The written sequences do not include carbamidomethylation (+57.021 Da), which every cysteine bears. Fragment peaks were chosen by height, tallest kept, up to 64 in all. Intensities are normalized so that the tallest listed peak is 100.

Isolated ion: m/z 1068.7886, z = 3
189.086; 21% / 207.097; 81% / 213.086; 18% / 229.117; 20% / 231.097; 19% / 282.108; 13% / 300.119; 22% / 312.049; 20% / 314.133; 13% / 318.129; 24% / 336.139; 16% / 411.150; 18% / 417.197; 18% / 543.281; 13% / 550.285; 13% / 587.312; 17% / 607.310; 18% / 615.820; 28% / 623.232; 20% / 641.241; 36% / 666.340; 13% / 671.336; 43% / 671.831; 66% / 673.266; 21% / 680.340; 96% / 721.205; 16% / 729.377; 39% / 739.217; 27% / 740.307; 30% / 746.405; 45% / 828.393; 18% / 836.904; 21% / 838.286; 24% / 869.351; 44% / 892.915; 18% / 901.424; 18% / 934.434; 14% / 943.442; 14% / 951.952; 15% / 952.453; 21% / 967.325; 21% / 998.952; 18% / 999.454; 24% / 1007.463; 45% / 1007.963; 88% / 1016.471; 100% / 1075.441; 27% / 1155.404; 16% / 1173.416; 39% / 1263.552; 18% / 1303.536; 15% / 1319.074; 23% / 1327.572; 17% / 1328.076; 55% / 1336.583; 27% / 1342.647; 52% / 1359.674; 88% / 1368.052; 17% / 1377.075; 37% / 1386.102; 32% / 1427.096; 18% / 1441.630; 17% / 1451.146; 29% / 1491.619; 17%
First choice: no peptide assigned

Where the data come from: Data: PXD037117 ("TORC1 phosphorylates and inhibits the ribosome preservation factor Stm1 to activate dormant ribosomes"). Organisms in this study: Saccharomyces cerevisiae and Homo sapiens. Sample details: extract: phosphopeptides (Fe(III)-IMAC enrichment). Acquisition instrument: Orbitrap Fusion Lumos.